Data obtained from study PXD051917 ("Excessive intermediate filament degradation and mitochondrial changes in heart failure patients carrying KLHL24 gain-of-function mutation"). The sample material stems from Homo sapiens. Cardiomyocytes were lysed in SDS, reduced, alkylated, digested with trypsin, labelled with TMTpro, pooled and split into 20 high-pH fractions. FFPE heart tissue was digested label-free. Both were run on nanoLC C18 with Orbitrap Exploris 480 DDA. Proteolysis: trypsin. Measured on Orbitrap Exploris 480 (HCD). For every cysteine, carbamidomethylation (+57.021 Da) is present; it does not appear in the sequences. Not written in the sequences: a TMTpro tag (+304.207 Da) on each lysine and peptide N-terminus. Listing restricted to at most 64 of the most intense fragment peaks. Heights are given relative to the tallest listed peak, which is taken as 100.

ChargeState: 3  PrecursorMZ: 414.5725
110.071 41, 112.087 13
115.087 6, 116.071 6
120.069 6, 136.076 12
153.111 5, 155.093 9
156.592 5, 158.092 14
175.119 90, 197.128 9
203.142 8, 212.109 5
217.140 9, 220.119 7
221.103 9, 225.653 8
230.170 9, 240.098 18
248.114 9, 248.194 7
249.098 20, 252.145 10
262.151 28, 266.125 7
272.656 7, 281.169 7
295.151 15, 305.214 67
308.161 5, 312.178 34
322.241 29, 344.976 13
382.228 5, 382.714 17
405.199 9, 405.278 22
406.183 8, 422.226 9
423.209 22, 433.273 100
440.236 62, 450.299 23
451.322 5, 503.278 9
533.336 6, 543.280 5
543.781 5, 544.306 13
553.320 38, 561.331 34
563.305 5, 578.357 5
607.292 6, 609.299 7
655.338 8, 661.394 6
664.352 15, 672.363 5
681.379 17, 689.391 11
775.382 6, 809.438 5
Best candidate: QQQLQHR
Chance of being right: 0.80
Close rivals: QQQIQHR 0.15
These differ only by I and L, which have the same mass.
Neutral mass: 1240.696 Da
Identified fragments under the best match:
immonium H 110.071
immonium R-NH3 112.087
y2^2 156.592
y1-NH3 158.092
y1 175.119
y3-NH3^2 212.109
int. QH 266.125
y2-NH3 295.151
intact tag 305.214
y2 312.178
a1 405.278
y3-H2O 422.226
y3-NH3 423.209
b1 433.273
y3 440.236
a2 533.336
b2-NH3 544.306
y4 553.320
b2 561.331
a3 661.394
y5-NH3 664.352
b3-NH3 672.363
y5 681.379
b3 689.391
y6 809.438